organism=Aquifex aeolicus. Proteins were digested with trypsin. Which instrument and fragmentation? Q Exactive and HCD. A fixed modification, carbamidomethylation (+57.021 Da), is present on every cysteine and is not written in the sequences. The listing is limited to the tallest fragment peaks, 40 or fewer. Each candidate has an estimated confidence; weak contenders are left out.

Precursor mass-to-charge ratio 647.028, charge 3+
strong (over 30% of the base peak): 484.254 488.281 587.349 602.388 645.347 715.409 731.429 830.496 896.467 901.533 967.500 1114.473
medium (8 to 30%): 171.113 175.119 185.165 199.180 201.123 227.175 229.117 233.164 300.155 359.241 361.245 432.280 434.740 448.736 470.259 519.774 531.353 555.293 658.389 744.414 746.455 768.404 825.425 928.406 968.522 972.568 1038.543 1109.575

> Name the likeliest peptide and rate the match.
SM(+15.99)IGHLLGAAAAVEAVATIK (confidence 98%)

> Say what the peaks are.
| m/z | ion |
|---|---|
| 731.429 | y(7) |
| 830.496 | y(8) |
| 602.388 | y(6) |
| 484.254 | b(10)(2+) |
| 967.500 | b(10) |
| 901.533 | y(9) |
| 896.467 | b(9) |
| 519.774 | b(11)(2+) |
| 1109.575 | b(12) |
| 432.280 | y(4) |
| 199.180 | LL-CO internal |
| 1038.543 | b(11) |
| 531.353 | y(5) |
| 361.245 | y(3) |
| 201.123 | VE-CO internal |
| 448.736 | b(9)(2+) |
| 825.425 | b(8) |
| 229.117 | VE internal |
| 171.113 | IG internal |
| 972.568 | y(10) |
| 227.175 | LL internal |
| 300.155 | AVE internal |
| 555.293 | b(12)(2+) |
| 768.404 | b(7) |

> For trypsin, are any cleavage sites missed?
No, none.

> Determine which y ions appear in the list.
y3, y4, y5, y6, y7, y8, y9 and y10.

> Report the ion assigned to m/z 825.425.
m/z 825.425 = b(8); the first 8 residues (SMIGHLLG), charge 1+.

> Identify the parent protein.
3-oxoacyl-[acyl-carrier-protein] synthase 2 (fabF, O67612), residues 338 to 357.